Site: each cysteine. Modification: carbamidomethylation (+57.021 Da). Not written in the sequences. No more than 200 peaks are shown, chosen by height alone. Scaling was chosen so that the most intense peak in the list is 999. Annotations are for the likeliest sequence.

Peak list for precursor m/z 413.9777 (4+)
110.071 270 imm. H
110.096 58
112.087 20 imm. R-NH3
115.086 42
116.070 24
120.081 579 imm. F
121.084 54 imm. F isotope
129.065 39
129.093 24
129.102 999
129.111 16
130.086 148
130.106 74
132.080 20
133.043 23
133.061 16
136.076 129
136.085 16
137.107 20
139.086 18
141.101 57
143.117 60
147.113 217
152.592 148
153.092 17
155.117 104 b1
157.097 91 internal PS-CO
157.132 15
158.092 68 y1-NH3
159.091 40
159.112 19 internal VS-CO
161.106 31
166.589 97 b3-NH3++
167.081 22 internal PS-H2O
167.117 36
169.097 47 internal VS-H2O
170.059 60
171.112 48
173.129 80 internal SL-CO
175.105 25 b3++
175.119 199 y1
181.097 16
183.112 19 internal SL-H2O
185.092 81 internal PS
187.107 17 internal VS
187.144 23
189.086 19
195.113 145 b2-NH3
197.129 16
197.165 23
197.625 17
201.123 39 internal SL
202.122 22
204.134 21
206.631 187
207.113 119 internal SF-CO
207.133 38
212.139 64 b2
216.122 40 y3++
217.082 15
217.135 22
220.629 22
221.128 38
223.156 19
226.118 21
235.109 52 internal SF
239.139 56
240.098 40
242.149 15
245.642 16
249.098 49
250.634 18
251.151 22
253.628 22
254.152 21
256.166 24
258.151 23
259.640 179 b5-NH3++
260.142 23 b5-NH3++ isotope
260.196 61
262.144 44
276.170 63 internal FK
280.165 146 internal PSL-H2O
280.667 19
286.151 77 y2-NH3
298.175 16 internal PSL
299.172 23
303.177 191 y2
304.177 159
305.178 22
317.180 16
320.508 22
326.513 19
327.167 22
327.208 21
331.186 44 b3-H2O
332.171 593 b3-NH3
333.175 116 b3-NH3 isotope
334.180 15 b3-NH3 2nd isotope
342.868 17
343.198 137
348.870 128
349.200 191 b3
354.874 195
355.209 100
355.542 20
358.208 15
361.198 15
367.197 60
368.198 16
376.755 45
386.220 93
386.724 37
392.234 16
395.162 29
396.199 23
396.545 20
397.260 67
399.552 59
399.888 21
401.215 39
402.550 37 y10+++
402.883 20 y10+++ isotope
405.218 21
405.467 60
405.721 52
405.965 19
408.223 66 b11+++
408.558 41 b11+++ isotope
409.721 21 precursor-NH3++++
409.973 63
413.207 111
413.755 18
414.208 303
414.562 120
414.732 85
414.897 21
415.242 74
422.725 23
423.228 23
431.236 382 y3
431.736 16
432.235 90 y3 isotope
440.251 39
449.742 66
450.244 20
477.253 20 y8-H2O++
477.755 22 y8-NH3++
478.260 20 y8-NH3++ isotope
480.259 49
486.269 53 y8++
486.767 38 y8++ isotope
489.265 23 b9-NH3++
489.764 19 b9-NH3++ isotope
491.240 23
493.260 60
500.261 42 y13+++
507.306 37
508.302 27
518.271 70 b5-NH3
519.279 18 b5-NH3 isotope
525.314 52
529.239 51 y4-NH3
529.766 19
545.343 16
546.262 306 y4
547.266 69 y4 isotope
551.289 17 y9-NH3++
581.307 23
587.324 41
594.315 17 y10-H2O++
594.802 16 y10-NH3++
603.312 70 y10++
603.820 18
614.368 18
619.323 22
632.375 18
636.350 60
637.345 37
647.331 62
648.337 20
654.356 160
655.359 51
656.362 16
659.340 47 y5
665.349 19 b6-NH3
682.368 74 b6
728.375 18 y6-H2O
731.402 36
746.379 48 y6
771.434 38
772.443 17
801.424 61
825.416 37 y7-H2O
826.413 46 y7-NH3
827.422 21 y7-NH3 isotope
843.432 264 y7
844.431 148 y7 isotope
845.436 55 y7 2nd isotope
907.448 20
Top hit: [Delta:H(2)C(2)]-KGHVSFKPSLDQQR (85%)
PTMs: an acetaldehyde adduct on the N-terminus
Monoisotopic mass: 1651.8794 Da
Precursor error: +1.4 ppm
Matched intensity: 47%
Cleavages seen: 12 of 13
From protein: Inter-alpha-trypsin inhibitor heavy chain H3 (ITIH3, Q06033)
Position in protein: 221-234
Neutral mass: 1651.882 Da
Order not shown by the fragments: S5-F6

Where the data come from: This sample is of Homo sapiens origin. Conditions of this sample: strain: LN308 glioblastoma cell line; material: conditioned medium (secretome); medium: serum-free DMEM; extract: ethanol-precipitated proteins, tryptic digest. Protease used: trypsin. Setup: Q Exactive, HCD.